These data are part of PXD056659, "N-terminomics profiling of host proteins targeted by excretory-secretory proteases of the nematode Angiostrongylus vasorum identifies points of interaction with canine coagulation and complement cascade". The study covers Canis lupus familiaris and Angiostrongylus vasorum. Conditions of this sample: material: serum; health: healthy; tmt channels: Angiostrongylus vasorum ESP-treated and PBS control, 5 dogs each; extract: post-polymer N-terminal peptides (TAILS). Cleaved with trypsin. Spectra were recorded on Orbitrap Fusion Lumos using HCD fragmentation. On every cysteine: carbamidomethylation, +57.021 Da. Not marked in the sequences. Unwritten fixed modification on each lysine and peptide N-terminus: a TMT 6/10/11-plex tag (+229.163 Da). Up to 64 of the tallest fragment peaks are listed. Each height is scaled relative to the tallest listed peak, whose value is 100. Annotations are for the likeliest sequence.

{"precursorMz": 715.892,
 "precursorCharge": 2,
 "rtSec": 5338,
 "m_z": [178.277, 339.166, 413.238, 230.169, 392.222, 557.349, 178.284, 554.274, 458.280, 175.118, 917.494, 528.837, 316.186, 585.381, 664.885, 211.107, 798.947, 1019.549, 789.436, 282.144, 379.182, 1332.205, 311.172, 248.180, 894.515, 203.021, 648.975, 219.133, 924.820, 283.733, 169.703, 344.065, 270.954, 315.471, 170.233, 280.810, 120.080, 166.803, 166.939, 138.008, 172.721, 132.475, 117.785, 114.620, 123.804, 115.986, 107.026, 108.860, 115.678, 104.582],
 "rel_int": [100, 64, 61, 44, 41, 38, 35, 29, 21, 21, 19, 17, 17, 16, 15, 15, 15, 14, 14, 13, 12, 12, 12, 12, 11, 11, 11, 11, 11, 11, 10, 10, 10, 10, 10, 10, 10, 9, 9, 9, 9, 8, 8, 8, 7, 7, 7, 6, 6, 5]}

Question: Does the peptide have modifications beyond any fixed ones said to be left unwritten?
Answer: None.

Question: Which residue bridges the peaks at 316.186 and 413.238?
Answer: Peak-to-peak difference 97.052; matches proline (P), residue mass 97.053.

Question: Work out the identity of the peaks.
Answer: 219.133: y2 +SL, 316.186: y3 +P, 413.238: y4 +P, 458.280: b2 +DI, 557.349: b3 +V, 789.436: b5 +MT, 917.494: b6 +Q, 282.144: int PPS, 230.169: tag ion

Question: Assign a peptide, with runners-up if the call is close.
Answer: DIVMTQTPPSL, probability 99%

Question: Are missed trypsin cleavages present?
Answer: There are none.

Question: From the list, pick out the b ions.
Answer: b2, b3, b5 and b6.